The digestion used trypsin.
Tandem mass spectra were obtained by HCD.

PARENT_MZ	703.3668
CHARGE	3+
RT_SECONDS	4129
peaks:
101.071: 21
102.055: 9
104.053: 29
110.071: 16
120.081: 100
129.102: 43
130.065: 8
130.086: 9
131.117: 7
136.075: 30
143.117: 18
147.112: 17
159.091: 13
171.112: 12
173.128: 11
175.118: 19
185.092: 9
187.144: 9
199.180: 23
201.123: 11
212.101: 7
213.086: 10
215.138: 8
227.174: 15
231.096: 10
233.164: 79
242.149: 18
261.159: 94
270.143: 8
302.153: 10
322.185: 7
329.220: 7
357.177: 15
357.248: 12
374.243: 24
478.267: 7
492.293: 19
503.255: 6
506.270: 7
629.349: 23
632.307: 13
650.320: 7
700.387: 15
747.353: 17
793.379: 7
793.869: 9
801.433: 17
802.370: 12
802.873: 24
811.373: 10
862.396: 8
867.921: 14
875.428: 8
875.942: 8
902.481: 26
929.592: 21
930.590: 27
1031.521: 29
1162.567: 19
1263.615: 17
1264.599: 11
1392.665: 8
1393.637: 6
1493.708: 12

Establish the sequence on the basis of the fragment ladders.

Precursor m/z 703.3668 at 3+ works out to 2107.079 Da neutral mass.

Stepping through the y ions from the C-terminus, beginning from water plus a proton (19.018):
y1 175.118: +156.100 = R
y2 322.185: +147.067 = F
y4 492.293: +170.108 = a gap that fits A + V, or G + L/I (order open)
y5 629.349: +137.056 = H
y6 700.387: +71.038 = A
y7 801.433: +101.046 = T
y8 902.481: +101.048 = T
y9 1031.521: +129.040 = E
y10 1162.567: +131.046 = M
y11 1263.615: +101.048 = T
y12 1392.665: +129.050 = E
y13 1493.708: +101.043 = T
What remains between the final y ion and the whole peptide (MH+)? 614.38 = a stretch of undetermined residues

b ladder, read from the N-terminal end, beginning with a proton (1.007):
b2 261.159: +260.152 = a gap that fits F + L/I (order open)
b3 374.243: +113.084 = L/I

b 374.243 plus y 1493.708 differs from the neutral mass plus two protons by 241.14 = a gap that fits L/I + Q (order open)

Sequence with mass gaps: {260.152}L{241.14}TETMETTAH{170.108}FR. I and L are not distinguished.

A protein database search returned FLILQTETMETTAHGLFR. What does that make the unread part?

260.152: FL, 260.152 by calculation
241.14: LQ, 241.143 by calculation
170.108: GL, 170.106 by calculation
Total: 2107.077 Da calculated, 2107.079 Da from the precursor.

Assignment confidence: 99%
Ion assignments: 120.081 = imm F | 261.159 = b2 | 233.164 = a2 | 104.053 = imm M | 1031.521 = y9 | 902.481 = y8 | 374.243 = b3 | 802.873 = y14-NH3 2+ | 199.180 = internal LI-CO | 629.349 = y5 | 101.071 = imm Q | 492.293 = y4 | 175.118 = y1 | 1162.567 = y10 | 143.117 = internal GL-CO | 242.149 = internal LQ | 801.433 = y7 | 1263.615 = y11 | 747.353 = y13 2+ | 110.071 = imm H | 700.387 = y6 | 227.174 = internal LI | 867.921 = y15 2+ | 632.307 = y11 2+ | 1493.708 = y13 | 802.370 = y14-H2O 2+ | 171.112 = internal GL | 213.086 = internal TE-H2O | 811.373 = y14 2+ | 231.096 = internal TE | 102.055 = imm E | 1392.665 = y12 | 322.185 = y2